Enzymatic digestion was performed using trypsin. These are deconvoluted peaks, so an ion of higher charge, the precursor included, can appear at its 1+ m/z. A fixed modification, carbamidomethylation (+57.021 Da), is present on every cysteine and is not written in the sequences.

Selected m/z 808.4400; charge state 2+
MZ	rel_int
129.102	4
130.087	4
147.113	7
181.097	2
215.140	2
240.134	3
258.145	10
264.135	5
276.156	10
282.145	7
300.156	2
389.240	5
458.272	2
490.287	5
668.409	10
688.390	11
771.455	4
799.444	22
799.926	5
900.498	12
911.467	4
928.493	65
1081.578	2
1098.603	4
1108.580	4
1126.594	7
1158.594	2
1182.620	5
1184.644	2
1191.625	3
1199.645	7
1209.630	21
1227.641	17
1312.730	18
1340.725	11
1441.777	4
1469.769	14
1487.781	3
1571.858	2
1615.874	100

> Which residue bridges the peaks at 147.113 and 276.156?
The gap equals 129.043 and corresponds to glutamate (E), which has a residue mass of 129.043.

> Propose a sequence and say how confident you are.
1) RITSPLMEPTTIEK 99%

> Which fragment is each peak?
y1-H2O	129.102
y1-NH3	130.087
y1	147.113
int(IT)	215.140
y2-H2O	258.145
y2	276.156
int(PTT-H2O)	282.145
int(PTT)	300.156
y3	389.240
b4	458.272
y4	490.287
b6	668.409
y6	688.390
a7	771.455
b7	799.444
parent-NH3++	799.926
a8	900.498
b8-NH3	911.467
b8	928.493
a10	1098.603
b10-H2O	1108.580
b10	1126.594
a11	1199.645
b11-H2O	1209.630
b11	1227.641
a12	1312.730
b12	1340.725
a13	1441.777
b13	1469.769
parent	1615.874

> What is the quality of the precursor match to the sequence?
Error +0.2 ppm vs. calculated m/z 808.4398.

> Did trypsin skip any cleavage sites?
The number of missed sites is 1: after R1.

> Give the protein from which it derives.
Proteasome subunit alpha type (LOC118279178, A0A2H1VS21, Spodoptera frugiperda), residues 53 to 66 (not unique: other genes encoding it, 1).

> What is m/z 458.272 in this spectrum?
m/z 458.272 is assigned as b4, that is, the first 4 residues (RITS), charge 1+.